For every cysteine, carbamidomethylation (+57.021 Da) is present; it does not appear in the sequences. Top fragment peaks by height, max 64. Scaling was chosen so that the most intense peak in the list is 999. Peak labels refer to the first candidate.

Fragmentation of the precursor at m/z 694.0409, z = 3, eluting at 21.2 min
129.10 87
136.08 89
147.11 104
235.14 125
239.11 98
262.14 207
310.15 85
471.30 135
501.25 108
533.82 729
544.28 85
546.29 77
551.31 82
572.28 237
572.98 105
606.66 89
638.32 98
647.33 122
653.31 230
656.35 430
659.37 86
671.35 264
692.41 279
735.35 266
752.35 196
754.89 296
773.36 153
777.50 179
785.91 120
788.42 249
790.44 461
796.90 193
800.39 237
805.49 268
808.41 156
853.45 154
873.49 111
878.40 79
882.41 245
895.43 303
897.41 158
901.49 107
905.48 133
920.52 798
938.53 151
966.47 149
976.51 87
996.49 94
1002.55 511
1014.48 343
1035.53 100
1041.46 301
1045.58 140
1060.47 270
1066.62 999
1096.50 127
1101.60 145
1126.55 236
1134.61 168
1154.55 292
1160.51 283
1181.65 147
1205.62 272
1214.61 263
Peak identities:
1066.62 y(9)
533.82 y(9)^2
790.44 y(14)^2
1014.48 b(9)
692.41 int. PERPVL
671.35 b(6)
572.28 b(5)
800.39 b(7)
262.14 y(2)
796.90 b(14)^2
853.45 b(15)^2
1181.65 y(10)
235.14 a(2)
501.25 b(4)
901.49 b(16)-NH3^2
572.98 y(15)^3
147.11 y(1)
996.49 b(9)-H2O
606.66 y(16)^3
136.08 immonium Y
129.10 y(1)-H2O
310.15 int. THA
544.28 a(5)
Peptide candidates:
#1 YVTHAVEVDPERPVLIDK [almost certain, 99%]
Calculated mass: 2079.1001 Da
Intensity explained: 38%
Cleavages seen: 12 of 17
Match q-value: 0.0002
Residues the ladder does not order: Y1-V2, P10-V14

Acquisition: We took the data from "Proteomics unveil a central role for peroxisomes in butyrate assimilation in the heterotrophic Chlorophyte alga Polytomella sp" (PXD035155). The sample was sourced from Polytomella sp. SAG 198.80. Recorded for this sample: strain: SAG 198.80; material: cells; medium: HBP medium with butyrate (1 gC/L); time: exponential growth phase. Proteins were digested with trypsin. Instrument of acquisition: Q Exactive HF.